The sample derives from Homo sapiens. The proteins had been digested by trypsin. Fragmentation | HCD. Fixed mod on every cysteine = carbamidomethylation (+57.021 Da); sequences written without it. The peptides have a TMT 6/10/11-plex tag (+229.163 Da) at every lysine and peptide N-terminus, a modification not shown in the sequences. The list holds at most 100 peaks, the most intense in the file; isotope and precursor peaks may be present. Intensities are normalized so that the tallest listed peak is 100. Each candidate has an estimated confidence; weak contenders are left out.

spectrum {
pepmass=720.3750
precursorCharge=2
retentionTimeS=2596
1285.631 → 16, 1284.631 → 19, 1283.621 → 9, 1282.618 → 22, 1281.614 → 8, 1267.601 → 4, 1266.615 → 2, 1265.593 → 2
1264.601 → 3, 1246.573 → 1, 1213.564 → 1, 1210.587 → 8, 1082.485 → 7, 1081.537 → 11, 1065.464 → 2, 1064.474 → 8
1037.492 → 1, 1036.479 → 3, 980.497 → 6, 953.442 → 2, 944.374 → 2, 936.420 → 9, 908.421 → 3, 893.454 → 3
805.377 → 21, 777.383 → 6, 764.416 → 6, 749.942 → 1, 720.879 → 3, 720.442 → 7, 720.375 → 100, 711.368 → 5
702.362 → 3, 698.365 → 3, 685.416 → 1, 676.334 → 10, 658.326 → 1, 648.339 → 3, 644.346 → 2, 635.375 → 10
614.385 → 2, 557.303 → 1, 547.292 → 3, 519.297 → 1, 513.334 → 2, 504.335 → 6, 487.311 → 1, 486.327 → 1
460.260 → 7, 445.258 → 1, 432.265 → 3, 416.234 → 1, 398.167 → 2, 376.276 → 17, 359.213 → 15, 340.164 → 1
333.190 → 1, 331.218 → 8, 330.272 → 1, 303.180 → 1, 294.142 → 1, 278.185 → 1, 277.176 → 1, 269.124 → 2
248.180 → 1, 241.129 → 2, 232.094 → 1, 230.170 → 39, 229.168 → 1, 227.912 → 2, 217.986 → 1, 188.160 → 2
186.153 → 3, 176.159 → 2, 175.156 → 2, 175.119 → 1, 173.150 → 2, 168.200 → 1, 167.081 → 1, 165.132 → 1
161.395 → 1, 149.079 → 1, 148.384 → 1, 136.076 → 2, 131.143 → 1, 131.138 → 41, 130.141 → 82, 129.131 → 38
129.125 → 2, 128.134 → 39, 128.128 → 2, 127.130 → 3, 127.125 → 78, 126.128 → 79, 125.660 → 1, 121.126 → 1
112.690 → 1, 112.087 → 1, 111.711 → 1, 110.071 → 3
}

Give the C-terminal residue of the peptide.
Lysine [K].

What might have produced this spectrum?
#1 ETSEEMQK: secure, 99%

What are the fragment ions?
720.375: p++ | 130.141: reporter | 126.128: reporter | 127.125: reporter | 131.138: reporter | 128.134: reporter | 230.170: tag ion | 129.131: reporter | 805.377: b5 | 376.276: y1 | 359.213: b1 | 1081.537: y7 | 635.375: y3 | 676.334: b4 | 936.420: b6 | 1064.474: b7 | 331.218: a1 | 460.260: b2 | 504.335: y2 | 764.416: y4 | 777.383: a5 | 980.497: y6 | 711.368: p-H2O++ | 648.339: a4 | 720.879: p++ iso1 | 1036.479: a7 | 432.265: a2 | 547.292: b3 | 127.130: reporter | 893.454: y5 | 908.421: a6 | 128.128: reporter | 129.125: reporter | 658.326: b4-H2O | 519.297: a3 | 486.327: y2-H2O | 1037.492: a7 iso1 | 487.311: y2-NH3 | 131.143: reporter

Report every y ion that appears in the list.
y1, y2, y3, y4, y5, y6 and y7.

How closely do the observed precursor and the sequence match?
The calculated m/z comes out at 720.3762, for an error of -1.7 ppm.

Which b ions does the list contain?
b1, b2, b3, b4, b5, b6 and b7.

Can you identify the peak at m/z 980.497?
mz=980.497; ion=y6; description=the last 6 residues (SEEMQK), charge 1+